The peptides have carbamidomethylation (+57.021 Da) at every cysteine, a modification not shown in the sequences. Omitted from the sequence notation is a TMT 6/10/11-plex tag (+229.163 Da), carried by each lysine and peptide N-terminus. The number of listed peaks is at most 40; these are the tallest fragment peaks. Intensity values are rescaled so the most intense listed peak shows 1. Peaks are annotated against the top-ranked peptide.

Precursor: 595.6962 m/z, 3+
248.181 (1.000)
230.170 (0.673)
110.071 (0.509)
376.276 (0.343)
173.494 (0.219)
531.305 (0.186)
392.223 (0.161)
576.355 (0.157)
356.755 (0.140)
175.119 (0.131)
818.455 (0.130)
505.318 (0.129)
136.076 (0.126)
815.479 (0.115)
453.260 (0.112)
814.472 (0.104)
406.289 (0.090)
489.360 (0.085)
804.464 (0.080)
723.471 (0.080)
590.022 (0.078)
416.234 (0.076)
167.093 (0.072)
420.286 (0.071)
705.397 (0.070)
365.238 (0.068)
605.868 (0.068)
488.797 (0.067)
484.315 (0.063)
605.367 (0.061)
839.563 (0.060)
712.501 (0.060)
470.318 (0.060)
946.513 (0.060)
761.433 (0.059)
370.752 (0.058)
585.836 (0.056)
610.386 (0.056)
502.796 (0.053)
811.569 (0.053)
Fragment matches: 376.276: y1 +K | 505.318: y2 +E | 576.355: y3 +A | 761.433: y5 +GQ | 818.455: y6 +G | 946.513: y7 +Q | 370.752: b4^2 | 839.563: b5 +V | 420.286: b5^2 | 484.315: b6^2 +Q | 605.367: b9^2 +GGQ | 610.386: b3-NH3 | 723.471: b4-NH3 | 811.569: a5 | 590.022: prec-NH3^3 | 230.170: intact tag | 605.868: b9^2 isotope
Candidates:
* RLQLVQGGQAEK	near certain, 99%
Molecular formula: C72[13C]8H139N21[15N]2O22
Intensity explained: 38%
Bonds covered: 7 of 11
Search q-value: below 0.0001
Order not shown by the fragments: R1-L4, G8-Q9

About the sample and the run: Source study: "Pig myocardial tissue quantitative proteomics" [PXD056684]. Taxon: Sus scrofa domesticus. Conditions of this sample: strain: Large White; material: myocardial tissue. The proteins were cleaved with trypsin. Instrument = Orbitrap Fusion; fragmentation = HCD.